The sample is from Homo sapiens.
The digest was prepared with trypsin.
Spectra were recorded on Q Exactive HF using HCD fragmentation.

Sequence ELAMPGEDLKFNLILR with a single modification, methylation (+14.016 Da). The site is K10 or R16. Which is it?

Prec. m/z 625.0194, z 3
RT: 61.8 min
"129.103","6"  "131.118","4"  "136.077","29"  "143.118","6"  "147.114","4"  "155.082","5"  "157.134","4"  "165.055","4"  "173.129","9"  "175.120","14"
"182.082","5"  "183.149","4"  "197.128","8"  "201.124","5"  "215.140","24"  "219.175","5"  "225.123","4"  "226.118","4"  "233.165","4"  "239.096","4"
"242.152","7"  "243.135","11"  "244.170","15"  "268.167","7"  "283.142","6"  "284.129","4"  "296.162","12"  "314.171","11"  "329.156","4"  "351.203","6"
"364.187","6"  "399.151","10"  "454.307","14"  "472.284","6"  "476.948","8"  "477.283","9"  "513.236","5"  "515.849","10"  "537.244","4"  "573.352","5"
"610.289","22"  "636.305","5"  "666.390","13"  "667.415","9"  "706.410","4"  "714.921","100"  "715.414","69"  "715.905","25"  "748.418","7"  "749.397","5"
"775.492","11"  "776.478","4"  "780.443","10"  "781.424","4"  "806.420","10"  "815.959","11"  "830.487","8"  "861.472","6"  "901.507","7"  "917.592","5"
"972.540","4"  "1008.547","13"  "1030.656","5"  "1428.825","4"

Placement on K10 fits y1 at 175.120 and y6 at 775.492; placement on R16 does not. The modification is assigned to K10: ELAMPGEDLK(+14.02)FNLILR.

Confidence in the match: high, 90%
Matched peaks: 175.120 -> y1, 775.492 -> y6, 917.592 -> y7, 515.849 -> y8(2+), 573.352 -> y9(2+), 666.390 -> y11(2+), 1428.825 -> y12, 714.921 -> y12(2+), 780.443 -> y13(2+), 815.959 -> y14(2+), 243.135 -> b2, 314.171 -> b3, 706.410 -> y12-17(2+), 225.123 -> b2-18, 296.162 -> b3-18, 215.140 -> a2, 399.151 -> int PGED, 454.307 -> int NLIL